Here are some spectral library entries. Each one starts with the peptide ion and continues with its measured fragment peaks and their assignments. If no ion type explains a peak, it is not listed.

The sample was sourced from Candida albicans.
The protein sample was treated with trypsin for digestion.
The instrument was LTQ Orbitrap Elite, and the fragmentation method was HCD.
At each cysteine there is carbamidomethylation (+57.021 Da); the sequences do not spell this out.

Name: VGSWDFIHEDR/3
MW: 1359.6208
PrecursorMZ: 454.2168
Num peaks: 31
110.072 35 immonium H
112.088 5 immonium R-NH3
120.082 39 immonium F
129.103 31 a2
145.062 7 internal GS
157.098 23 b2
159.093 100 immonium W
175.120 50 y1
216.136 5 a3
226.120 24 b3-H2O
235.109 9 internal DF-CO
246.125 23 internal SW-CO
263.104 6 internal DF
267.110 6 internal HE
274.120 14 internal SW
278.629 20 y4++
290.147 23 y2
302.115 20 internal WD
335.170 5 y5++
389.148 14 internal SWD
408.706 6 y6++
419.191 22 y3
446.171 8 internal GSWD
466.220 11 y7++
539.226 6 y4-NH3
550.748 14 y8-NH3++
556.251 68 y4
559.258 7 y8++
669.335 34 y5
816.404 35 y6
931.433 44 y7
How sure: 99%

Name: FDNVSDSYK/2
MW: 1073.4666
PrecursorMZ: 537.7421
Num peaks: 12
120.082 100 immonium F
129.103 56 y1-H2O
130.087 14 y1-NH3
136.076 50 immonium Y
147.114 27 y1
235.108 15 a2
263.104 11 b2
310.177 6 y2
397.210 8 y3
599.270 16 y5
698.333 5 y6
927.417 10 y8
How sure: 99%

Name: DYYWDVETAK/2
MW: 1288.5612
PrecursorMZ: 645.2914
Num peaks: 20
129.103 31 y1-H2O
130.087 16 y1-NH3
136.077 100 immonium Y
145.098 8 internal TA-CO
147.114 30 y1
155.082 7 internal TA-H2O
159.092 17 immonium W
173.093 8 internal TA
200.140 6 y2-H2O
201.125 11 y2-NH3
218.151 24 y2
251.104 86 a2
279.099 21 b2
302.115 6 internal WD
319.199 15 y3
448.242 7 y4
547.311 10 y5
662.339 24 y6
848.419 26 y7
1011.483 10 y8
How sure: 99%

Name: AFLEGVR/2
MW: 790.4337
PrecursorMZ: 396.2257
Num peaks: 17
102.056 4 immonium E
120.082 100 immonium F
129.103 52 internal GV-CO
157.098 10 internal GV
158.093 9 y1-NH3
175.120 31 y1
191.119 50 a2
215.140 5 internal LE-CO
219.114 19 b2
243.134 4 internal LE
300.156 4 internal LEG
314.184 4 b3-H2O
331.210 24 y3
442.243 3 y4-H2O
460.254 28 y4
573.339 47 y5
720.407 4 y6
How sure: 99%